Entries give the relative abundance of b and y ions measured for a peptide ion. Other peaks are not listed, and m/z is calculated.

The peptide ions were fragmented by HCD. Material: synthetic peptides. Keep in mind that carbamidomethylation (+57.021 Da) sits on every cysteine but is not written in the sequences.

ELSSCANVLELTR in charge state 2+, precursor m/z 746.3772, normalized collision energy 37
175.119(420) [y(1)+]
243.134(460) [b(2)+]
276.167(300) [y(2)+]
330.166(50) [b(3)+]
389.251(460) [y(3)+]
417.198(40) [b(4)+]
518.293(529) [y(4)+]
631.377(969) [y(5)+]
730.446(490) [y(6)+]
844.489(789) [y(7)+]
915.526(999) [y(8)+]
1075.556(629) [y(9)+]
1162.589(549) [y(10)+]
1249.620(869) [y(11)+]

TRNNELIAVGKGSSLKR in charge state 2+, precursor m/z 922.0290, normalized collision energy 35
175.119(999) [y(1)+]
258.156(125) [b(2)+]
303.214(78) [y(2)+]
372.199(62) [b(3)+]
486.242(78) [b(4)+]
503.330(31) [y(4)+]
590.362(31) [y(5)+]
615.284(265) [b(5)+]
627.352(31) [b(12)++]
647.383(140) [y(6)+]
728.369(78) [b(6)+]
775.478(47) [y(7)+]
793.455(47) [y(15)++]
832.500(312) [y(8)+]
834.973(140) [b(16)++]
841.453(156) [b(7)+]
871.505(125) [y(16)++]
912.490(156) [b(8)+]
931.568(203) [y(9)+]
1002.605(406) [y(10)+]
1011.558(156) [b(9)+]
1068.580(62) [b(10)+]
1115.690(281) [y(11)+]
1196.675(94) [b(11)+]
1228.774(234) [y(12)+]
1357.816(62) [y(13)+]
1427.760(31) [b(14)+]
1471.859(62) [y(14)+]
1585.902(140) [y(15)+]
1668.939(219) [b(16)+]

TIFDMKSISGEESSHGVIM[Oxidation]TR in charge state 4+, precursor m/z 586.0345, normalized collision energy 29
175.119(40) [y(1)+]
212.105(10) [y(3)++]
215.139(240) [b(2)+]
415.221(50) [y(7)++]
458.737(10) [y(8)++]
502.253(30) [y(9)++]
536.286(40) [y(4)+]
566.774(30) [y(10)++]
578.621(70) [y(16)+++]
622.301(170) [y(17)+++]
631.296(20) [y(11)++]
635.354(20) [y(5)+]
659.806(70) [y(12)++]
660.644(110) [y(18)+++]
692.376(100) [y(6)+]
703.322(220) [y(13)++]
709.666(999) [y(19)+++]
747.361(60) [y(20)+++]
759.865(80) [y(14)++]
803.380(250) [y(15)++]
829.435(160) [y(7)+]
867.428(40) [y(16)++]

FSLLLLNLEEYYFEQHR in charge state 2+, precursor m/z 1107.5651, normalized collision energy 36
175.119(714) [y(1)+]
235.108(571) [b(2)+]
312.178(171) [y(2)+]
348.192(913) [b(3)+]
440.236(542) [y(3)+]
461.276(485) [b(4)+]
569.279(171) [y(4)+]
716.347(514) [y(5)+]
879.411(571) [y(6)+]
1042.474(999) [y(7)+]
1171.517(885) [y(8)+]
1300.559(742) [y(9)+]
1413.643(314) [y(10)+]
1527.686(742) [y(11)+]
1640.770(257) [y(12)+]

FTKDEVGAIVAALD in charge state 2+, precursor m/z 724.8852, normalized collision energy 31
134.045(20) [y(1)+]
247.129(879) [y(2)+]
249.123(50) [b(2)+]
318.166(120) [y(3)+]
377.218(50) [b(3)+]
389.203(140) [y(4)+]
424.711(230) [b(8)++]
481.253(899) [b(9)++]
488.271(90) [y(5)+]
492.245(60) [b(4)+]
530.787(929) [b(10)++]
566.306(430) [b(11)++]
601.824(30) [b(12)++]
621.288(120) [b(5)+]
720.356(200) [b(6)+]
777.378(60) [b(7)+]
848.415(679) [b(8)+]
961.499(999) [b(9)+]
1060.567(250) [b(10)+]
1131.604(210) [b(11)+]
1200.647(30) [y(12)+]
1202.642(400) [b(12)+]

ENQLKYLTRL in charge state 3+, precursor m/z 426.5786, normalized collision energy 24
132.102(270) [y(1)+]
195.129(20) [y(3)++]
244.093(30) [b(2)+]
251.671(50) [y(4)++]
288.203(50) [y(2)+]
333.203(80) [y(5)++]
372.151(40) [b(3)+]
389.251(999) [y(3)+]
397.250(500) [y(6)++]
453.792(240) [y(7)++]
485.235(20) [b(4)+]
502.335(579) [y(4)+]
517.821(130) [y(8)++]
574.843(160) [y(9)++]
613.330(20) [b(5)+]
665.398(450) [y(5)+]
776.394(20) [b(6)+]
793.493(20) [y(6)+]

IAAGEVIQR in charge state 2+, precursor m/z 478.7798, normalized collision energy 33
175.119(80) [y(1)+]
185.128(360) [b(2)+]
256.166(30) [b(3)+]
303.178(40) [y(2)+]
416.262(100) [y(3)+]
515.330(190) [y(4)+]
644.373(80) [y(5)+]
701.394(400) [y(6)+]
772.431(999) [y(7)+]
843.468(589) [y(8)+]

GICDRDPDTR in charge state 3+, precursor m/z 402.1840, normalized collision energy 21
171.113(70) [b(2)+]
244.627(20) [y(4)++]
276.167(190) [y(2)+]
380.191(20) [y(6)++]
437.704(80) [y(7)++]
488.246(90) [y(4)+]
517.720(999) [y(8)++]

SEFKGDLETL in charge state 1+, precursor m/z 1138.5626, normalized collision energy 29
217.082(280) [b(2)+]
233.150(20) [y(2)+]
364.150(270) [b(3)+]
492.245(130) [b(4)+]
549.267(270) [b(5)+]
647.325(40) [y(6)+]
664.294(939) [b(6)+]
775.420(509) [y(7)+]
777.378(779) [b(7)+]
906.420(999) [b(8)+]
922.488(589) [y(8)+]
1007.468(559) [b(9)+]
1051.531(30) [y(9)+]